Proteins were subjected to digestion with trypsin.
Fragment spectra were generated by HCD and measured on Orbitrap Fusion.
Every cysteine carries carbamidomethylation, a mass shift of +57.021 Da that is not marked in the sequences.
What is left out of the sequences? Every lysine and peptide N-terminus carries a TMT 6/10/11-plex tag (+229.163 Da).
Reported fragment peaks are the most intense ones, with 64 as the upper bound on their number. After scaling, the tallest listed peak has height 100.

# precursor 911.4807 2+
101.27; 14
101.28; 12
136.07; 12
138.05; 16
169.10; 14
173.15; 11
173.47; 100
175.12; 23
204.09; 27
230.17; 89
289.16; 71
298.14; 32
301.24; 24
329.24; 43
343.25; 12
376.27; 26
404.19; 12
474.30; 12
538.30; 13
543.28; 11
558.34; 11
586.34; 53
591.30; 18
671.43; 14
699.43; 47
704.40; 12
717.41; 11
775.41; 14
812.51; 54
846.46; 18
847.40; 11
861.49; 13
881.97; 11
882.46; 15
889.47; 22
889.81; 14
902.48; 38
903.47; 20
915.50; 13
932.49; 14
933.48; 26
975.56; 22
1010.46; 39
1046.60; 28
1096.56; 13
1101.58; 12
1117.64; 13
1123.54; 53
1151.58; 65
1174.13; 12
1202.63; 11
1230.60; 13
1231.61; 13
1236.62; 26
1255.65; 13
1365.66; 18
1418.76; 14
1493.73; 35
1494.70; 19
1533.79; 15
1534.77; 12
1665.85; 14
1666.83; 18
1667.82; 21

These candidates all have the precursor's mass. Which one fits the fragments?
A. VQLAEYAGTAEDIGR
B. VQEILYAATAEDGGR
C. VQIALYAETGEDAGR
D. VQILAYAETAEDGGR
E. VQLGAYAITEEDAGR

B; VQEILYAATAEDGGR.

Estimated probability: 99%
Explained peaks: immonium Y at 136.07, y1 at 175.12, intact tag at 230.17, y3 at 289.16, a1 at 301.24, b1 at 329.24, y4 at 404.19, a3 at 558.34, b3 at 586.34, a4 at 671.43, b4 at 699.43, b5 at 812.51, y9 at 847.40, precursor-H2O^2 at 902.48, b6 at 975.56, y10 at 1010.46, b7 at 1046.60, b8 at 1117.64, y11 at 1123.54, y12 at 1236.62, y13 at 1365.66, b11 at 1418.76, y14 at 1493.73, b12 at 1533.79